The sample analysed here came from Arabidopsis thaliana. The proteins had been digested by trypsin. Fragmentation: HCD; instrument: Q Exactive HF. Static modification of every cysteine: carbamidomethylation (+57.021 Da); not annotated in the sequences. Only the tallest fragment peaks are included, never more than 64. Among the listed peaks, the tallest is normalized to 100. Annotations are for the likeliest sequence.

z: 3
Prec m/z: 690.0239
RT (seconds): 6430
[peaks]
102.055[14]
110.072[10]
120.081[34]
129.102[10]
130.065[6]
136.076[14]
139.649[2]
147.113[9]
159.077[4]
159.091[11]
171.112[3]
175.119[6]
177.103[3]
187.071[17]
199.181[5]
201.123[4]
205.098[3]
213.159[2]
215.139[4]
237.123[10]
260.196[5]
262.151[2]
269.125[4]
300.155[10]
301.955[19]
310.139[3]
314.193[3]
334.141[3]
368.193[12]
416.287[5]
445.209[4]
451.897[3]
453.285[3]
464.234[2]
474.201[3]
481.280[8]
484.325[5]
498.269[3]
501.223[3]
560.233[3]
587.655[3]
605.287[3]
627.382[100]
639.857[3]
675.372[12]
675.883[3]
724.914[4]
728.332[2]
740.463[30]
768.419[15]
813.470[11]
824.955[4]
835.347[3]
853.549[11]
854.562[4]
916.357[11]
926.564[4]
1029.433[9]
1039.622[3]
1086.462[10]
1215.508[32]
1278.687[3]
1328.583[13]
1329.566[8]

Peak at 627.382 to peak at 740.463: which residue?
That is a gap of 113.081, so it matches leucine or isoleucine (L/I) (residue mass 113.084).

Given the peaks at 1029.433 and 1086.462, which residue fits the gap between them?
A residue mass of 57.021, that of glycine (G), matches the observed gap of 57.029.

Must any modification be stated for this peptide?
No, there is none to report.

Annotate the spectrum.
147.113 (y1 +K), 260.196 (y2 +L), 416.287 (y4 +GV), 627.382 (y6 +PN), 314.193 (y6++), 740.463 (y7 +L), 853.549 (y8 +I), 1039.622 (y10 +GE), 916.357 (b8), 1029.433 (b9 +I), 1086.462 (b10 +G), 1215.508 (b11 +E), 1328.583 (b12 +I), 129.102 (y1-H2O), 159.077 (int. TG), 171.112 (int. IG), 187.071 (int. GE), 213.159 (int. VL), 269.125 (int. PNG), 300.155 (int. IGE), 368.193 (int. PNGV), 481.280 (int. PNGVL), 102.055 (immonium E), 110.072 (immonium H), 120.081 (immonium F), 159.091 (immonium W)

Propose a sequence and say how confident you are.
  DGWFHTGDIGEILPNGVLK (0.99)

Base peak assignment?
m/z 627.382 corresponds to y6, i.e. the last 6 residues (PNGVLK), charge 1+.

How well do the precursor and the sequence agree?
The theoretical value, m/z 690.0215, yields a relative error of +3.5 ppm.